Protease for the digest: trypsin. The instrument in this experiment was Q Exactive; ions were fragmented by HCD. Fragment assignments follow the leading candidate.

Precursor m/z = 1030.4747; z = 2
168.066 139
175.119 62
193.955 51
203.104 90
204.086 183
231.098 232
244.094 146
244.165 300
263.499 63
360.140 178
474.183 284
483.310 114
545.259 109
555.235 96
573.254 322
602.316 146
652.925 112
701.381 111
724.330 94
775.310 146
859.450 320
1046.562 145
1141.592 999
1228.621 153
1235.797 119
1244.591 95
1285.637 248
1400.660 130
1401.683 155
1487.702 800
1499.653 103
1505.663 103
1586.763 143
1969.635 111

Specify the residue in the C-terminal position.
Lysine, symbol K.

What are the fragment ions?
* 244.17 = y2
* 602.32 = y5
* 701.38 = y6
* 859.45 = y8
* 1141.59 = y11
* 1228.62 = y12
* 1285.64 = y13
* 1400.66 = y14
* 1487.70 = y15
* 1586.76 = y16
* 231.10 = b2
* 360.14 = b3
* 474.18 = b4
* 573.25 = b5
* 775.31 = b7
* 555.24 = b5-H2O
* 203.10 = a2
* 545.26 = a5
* 244.09 = int. EN

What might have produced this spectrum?
TEENVSDGSPNAGTVEQTPK (prob. 0.99)

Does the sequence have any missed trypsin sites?
Zero.

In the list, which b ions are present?
b2, b3, b4, b5 and b7.

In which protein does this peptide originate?
Cyclin-dependent kinase inhibitor 1B (Cdkn1b, P46414), residues 170 to 189.